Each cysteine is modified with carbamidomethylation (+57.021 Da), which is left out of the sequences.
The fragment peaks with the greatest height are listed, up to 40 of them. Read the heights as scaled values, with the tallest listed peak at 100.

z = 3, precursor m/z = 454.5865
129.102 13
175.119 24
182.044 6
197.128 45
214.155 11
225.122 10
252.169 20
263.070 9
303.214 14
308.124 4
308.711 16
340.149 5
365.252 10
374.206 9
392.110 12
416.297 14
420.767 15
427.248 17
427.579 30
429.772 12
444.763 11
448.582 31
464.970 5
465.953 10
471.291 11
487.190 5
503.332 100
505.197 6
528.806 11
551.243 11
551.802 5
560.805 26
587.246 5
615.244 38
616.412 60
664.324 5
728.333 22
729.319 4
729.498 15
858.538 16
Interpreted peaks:
175.119	y1 +R
303.214	y2 +K
416.297	y3 +L
503.332	y4 +S
252.169	y4^2+
616.412	y5 +I
308.711	y5^2+
729.498	y6 +L
365.252	y6^2+
858.538	y7 +E
429.772	y7^2+
560.805	y9^2+ +DM[+15.9949]
374.206	y9^3+
420.767	y7-H2O^2+
528.806	y9-CH4SO^2+
551.802	y9-H2O^2+
225.122	b2-NH3
340.149	b3-NH3
487.190	b4-NH3
615.244	b5-H2O
728.333	b6-H2O
729.319	b6-NH3
214.155	a2
448.582	precursor-H2O^3+
263.070	DM[+15.9949] internal
392.110	DM[+15.9949]E internal
505.197	LDM[+15.9949]E internal
Proposed sequence: QLDM[+15.9949]ELISLKR 99%
PTMs: oxidation on M4
Elemental formula: C58H104N16O19S
Intensity explained: 75%
Cleavages seen: 8 of 10
Measured neutral mass: 1360.738 Da
Order not shown by the fragments: Q1-L2, D3-M4

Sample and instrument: Species: Homo sapiens. Protease used: trypsin. Precursors were fragmented using HCD.